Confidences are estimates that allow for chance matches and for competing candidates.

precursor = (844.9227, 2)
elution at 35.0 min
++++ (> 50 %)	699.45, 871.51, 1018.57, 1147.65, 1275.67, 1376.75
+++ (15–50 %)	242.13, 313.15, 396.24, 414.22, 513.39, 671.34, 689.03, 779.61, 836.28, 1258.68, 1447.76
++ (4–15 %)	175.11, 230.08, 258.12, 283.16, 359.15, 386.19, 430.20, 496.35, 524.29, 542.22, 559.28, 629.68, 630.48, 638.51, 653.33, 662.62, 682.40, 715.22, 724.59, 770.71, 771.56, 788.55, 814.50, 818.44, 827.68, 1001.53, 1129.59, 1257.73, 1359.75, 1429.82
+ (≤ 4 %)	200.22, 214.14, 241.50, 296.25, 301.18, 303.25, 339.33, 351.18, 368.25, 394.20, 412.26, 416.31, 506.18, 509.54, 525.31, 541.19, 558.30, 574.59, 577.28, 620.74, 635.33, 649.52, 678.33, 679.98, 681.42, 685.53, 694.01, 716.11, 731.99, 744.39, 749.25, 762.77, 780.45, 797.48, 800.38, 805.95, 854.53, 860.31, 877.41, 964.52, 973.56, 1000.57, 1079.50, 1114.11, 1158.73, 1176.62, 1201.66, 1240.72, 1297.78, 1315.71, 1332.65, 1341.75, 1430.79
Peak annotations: 175.11 -> y1 +R; 303.25 -> y2 +K; 416.31 -> y3 +L; 513.39 -> y4 +P; 699.45 -> y5 +W; 814.50 -> y6 +D; 871.51 -> y7 +G; 1018.57 -> y8 +F; 1147.65 -> y9 +E; 1275.67 -> y10 +Q; 1376.75 -> y11 +T; 689.03 -> y11^2; 1447.76 -> y12 +A; 724.59 -> y12^2; 788.55 -> y13^2 +Q; 242.13 -> b2 +[+42.0106]-AQ; 313.15 -> b3 +A; 414.22 -> b4 +T; 542.22 -> b5 +Q; 671.34 -> b6 +E; 818.44 -> b7 +F; 1176.62 -> b10 +GDW; 496.35 -> y4-NH3; 681.42 -> y5-H2O; 682.40 -> y5-NH3; 797.48 -> y6-NH3; 854.53 -> y7-NH3; 1000.57 -> y8-H2O; 1001.53 -> y8-NH3; 1129.59 -> y9-H2O; 1257.73 -> y10-H2O; 1258.68 -> y10-NH3; 1359.75 -> y11-NH3; 1429.82 -> y12-H2O; 779.61 -> y13-H2O^2; 296.25 -> b3-NH3; 396.24 -> b4-H2O; 524.29 -> b5-H2O; 653.33 -> b6-H2O; 800.38 -> b7-H2O; 214.14 -> a2; 386.19 -> a4; 836.28 -> prec-H2O^2
ID: [+42.0106]-AQATQEFGDWPLKR
ID confidence: confident
Alternatives: none
Error: -0.6 ppm
Cleavages seen: 13 of 13
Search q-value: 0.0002
Stretches of unproven order: none

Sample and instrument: Sample conditions: run type: fraction series; organism: Candidatus Nanohaloarchaeum antarcticus with Halorubrum lacusprofundi (enrichment co-culture); material: cells (whole cell protein extract); extract: SDS-PAGE gel slice, in-gel trypsin digest; fraction: gel slice below 52 kDa. The sample was digested using trypsin. Source instrument: Orbitrap Fusion Lumos. The fragment scans are low resolution (about ±0.5 m/z).